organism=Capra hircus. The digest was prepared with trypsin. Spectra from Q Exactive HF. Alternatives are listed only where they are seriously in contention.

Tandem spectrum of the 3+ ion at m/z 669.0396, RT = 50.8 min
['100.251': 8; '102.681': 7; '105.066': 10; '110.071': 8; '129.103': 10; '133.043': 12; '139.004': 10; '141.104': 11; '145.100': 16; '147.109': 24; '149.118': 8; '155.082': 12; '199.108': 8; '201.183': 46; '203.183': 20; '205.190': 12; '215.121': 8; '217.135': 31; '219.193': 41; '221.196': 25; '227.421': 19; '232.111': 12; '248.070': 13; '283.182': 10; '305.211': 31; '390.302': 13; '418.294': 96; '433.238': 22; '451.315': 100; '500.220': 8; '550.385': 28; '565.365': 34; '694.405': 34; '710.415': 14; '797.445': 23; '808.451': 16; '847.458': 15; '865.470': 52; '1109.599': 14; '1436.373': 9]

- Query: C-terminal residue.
  Lysine, i.e. K.

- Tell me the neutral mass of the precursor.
  2004.097 Da [(m/z − 1.00728) × 3].

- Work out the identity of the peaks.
  451.315 → y1+
550.385 → y2+
710.415 → y3+
797.445 → y4+
418.294 → b1+
565.365 → b2+
694.405 → b3+
808.451 → b4+
865.470 → b5+
1109.599 → b7+
847.458 → b5-H2O+
390.302 → a1+
155.082 → GP internal
248.070 → SC(+57.02) internal
133.043 → imm(C(cam))
305.211 → intact tag

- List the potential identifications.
  (+304.21)-IFENGPFVSC(+57.02)VK(+304.21)
Assignment confidence: 0.99

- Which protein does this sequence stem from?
  Serotransferrin (TF, A0A452FJF9), residues 48 to 59 (other genes whose proteins hold it: 1).

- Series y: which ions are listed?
  y1, y2, y3 and y4.